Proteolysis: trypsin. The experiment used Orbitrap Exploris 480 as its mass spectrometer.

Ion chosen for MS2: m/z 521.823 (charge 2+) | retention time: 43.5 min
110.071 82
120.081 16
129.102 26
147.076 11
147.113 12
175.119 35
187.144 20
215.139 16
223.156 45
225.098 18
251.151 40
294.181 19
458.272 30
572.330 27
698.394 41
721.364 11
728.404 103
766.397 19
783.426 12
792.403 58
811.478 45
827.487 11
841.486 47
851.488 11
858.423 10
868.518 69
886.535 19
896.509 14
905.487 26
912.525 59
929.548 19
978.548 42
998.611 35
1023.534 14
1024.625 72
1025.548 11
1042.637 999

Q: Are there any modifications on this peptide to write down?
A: Modifications to report: none.

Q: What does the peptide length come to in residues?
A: A total of 9 residues.

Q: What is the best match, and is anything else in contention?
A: ITLTRPVSR [firm, 98%]

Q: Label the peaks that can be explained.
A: 175.119 = y1, 187.144 = a2, 215.139 = b2, 458.272 = y4, 698.394 = y6-NH3, 811.478 = y7-NH3, 868.518 = b8, 912.525 = y8-NH3, 929.548 = y8, 1042.637 = precursor

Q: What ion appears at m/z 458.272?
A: m/z: 458.272 | Ion: y4 | Description: the last 4 residues (PVSR), charge 1+

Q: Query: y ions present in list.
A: y1, y4 and y8.